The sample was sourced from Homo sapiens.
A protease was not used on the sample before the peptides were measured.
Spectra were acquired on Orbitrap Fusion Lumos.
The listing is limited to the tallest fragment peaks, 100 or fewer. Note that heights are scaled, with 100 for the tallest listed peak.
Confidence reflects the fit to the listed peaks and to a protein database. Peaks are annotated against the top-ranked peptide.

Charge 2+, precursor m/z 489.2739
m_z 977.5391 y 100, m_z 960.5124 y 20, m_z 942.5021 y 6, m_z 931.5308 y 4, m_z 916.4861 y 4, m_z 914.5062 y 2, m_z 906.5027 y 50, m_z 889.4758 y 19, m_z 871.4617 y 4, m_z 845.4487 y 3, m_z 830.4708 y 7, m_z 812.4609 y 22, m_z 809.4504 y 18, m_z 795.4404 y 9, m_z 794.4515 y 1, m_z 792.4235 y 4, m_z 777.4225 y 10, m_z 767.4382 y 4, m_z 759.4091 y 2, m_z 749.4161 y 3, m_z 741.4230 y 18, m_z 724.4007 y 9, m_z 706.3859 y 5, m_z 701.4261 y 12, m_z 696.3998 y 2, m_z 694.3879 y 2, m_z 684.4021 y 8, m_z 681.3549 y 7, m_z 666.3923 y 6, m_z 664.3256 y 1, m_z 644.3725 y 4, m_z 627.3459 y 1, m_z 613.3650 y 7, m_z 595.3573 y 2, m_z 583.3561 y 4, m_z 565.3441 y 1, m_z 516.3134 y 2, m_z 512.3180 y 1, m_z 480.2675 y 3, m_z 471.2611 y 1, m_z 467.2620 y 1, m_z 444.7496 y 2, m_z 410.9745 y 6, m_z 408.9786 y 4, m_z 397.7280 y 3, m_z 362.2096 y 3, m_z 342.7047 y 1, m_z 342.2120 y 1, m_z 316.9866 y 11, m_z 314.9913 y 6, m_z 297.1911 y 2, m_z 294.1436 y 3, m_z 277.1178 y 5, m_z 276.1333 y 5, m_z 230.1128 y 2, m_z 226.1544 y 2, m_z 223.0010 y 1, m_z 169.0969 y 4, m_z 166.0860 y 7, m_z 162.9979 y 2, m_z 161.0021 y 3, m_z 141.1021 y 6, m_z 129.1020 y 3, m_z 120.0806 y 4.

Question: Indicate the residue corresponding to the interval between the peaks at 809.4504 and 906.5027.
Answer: The match is proline (P): gap 97.0523, residue mass 97.0528.

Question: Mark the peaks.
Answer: 166.0860 (y1 +F); 294.1436 (y2 +Q); 681.3549 (y6); 809.4504 (y7 +K); 906.5027 (y8 +P); 169.0969 (b2 +AP); 297.1911 (b3 +K); 512.3180 (b5 +KS); 583.3561 (b6 +A); 684.4021 (b7 +T); 342.7047 (b7++); 812.4609 (b8 +Q); 276.1333 (y2-H2O); 277.1178 (y2-NH3); 664.3256 (y6-NH3); 792.4235 (y7-NH3); 889.4758 (y8-NH3); 444.7496 (y8-H2O++); 565.3441 (b6-H2O); 666.3923 (b7-H2O); 794.4515 (b8-H2O); 795.4404 (b8-NH3); 397.7280 (b8-H2O++); 141.1021 (a2); 480.2675 (precursor-H2O++); 977.5391 (precursor); 226.1544 (int PK); 230.1128 (int TQ); 613.3650 (int PKKSAT); 120.0806 (imm. F)

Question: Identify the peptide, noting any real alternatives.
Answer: APKKSATQF - 99%

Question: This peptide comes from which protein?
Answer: NAD(P)H-hydrate epimerase (NAXE, Q8NCW5), residues 243 to 251.